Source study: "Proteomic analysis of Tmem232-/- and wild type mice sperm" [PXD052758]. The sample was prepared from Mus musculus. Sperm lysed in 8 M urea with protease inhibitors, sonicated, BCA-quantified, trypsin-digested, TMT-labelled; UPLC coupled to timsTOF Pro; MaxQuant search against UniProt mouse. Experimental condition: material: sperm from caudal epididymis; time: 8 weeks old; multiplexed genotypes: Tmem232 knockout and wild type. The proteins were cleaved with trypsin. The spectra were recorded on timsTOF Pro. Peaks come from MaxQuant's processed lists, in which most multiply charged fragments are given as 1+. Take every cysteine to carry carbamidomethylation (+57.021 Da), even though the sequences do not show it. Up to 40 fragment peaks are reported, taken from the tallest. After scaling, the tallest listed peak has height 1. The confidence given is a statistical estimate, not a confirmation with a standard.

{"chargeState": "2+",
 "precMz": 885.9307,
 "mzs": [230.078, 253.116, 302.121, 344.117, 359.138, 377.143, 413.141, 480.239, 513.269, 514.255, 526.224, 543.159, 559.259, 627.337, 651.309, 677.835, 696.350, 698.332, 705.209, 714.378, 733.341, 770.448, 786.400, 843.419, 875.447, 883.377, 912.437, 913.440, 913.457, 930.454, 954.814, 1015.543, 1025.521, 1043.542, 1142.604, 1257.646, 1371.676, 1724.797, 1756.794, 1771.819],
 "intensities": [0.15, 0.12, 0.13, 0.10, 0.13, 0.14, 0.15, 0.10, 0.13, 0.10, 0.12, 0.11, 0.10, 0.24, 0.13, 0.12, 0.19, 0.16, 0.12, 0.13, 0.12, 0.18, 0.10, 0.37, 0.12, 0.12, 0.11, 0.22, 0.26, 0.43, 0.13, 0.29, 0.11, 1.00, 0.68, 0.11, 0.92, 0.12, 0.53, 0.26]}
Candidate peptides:
- RLEDLSESIVNDFAY | 99%
Mods: none
Source protein: Transmembrane emp24 domain-containing protein 10 (Tmed10, Q9D1D4)
Measured neutral mass: 1769.847 Da
Specificity: one end was not made by the enzyme
Fragment assignments: 1043.542 is b9; 1371.676 is b12; 1142.604 is b10; 930.454 is b8; 843.419 is b7; 1015.543 is a9; 627.337 is b5; 913.440 is b8-NH3; 230.078 is internal-ND; 377.143 is internal-NDF; 513.269 is b9-H2O^2+; 714.378 is b6; 253.116 is y2; 677.835 is b12-NH3^2+; 1025.521 is b9-H2O; 912.437 is b8-H2O; 786.400 is b14-H2O^2+; 514.255 is b4